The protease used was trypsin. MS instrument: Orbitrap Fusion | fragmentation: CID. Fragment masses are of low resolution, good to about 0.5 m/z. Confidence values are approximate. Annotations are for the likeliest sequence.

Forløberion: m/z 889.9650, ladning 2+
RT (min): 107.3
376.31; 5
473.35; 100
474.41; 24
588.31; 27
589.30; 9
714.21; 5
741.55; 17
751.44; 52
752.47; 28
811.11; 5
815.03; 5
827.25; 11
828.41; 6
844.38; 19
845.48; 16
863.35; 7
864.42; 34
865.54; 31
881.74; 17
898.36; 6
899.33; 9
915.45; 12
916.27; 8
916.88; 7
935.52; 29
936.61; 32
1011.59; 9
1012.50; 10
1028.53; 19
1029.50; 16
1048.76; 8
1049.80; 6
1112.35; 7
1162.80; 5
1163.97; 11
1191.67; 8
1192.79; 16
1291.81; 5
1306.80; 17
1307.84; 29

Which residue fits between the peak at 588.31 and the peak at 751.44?
The separation is 163.13, consistent with tyrosine (Y) at residue mass 163.06.

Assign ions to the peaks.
[(376.31, "y1"), (473.35, "y2"), (588.31, "y3"), (751.44, "y4"), (864.42, "y5"), (935.52, "y6"), (1048.76, "y7"), (1162.80, "y8"), (844.38, "b8"), (915.45, "b9"), (1028.53, "b10"), (1191.67, "b11"), (714.21, "b7-17"), (898.36, "b9-17"), (1011.59, "b10-17"), (881.74, "prec-17^2+"), (474.41, "y2 isotope"), (752.47, "y4 isotope"), (916.27, "b9 isotope"), (1049.80, "y7 isotope")]

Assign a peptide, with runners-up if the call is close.
MLDEGANLAIYDPK(tmt)
Assignment confidence: 99%
Alternative assignments: -

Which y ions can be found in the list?
y1, y2, y3, y4, y5, y6, y7 and y8.

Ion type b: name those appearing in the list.
b8, b9, b10 and b11.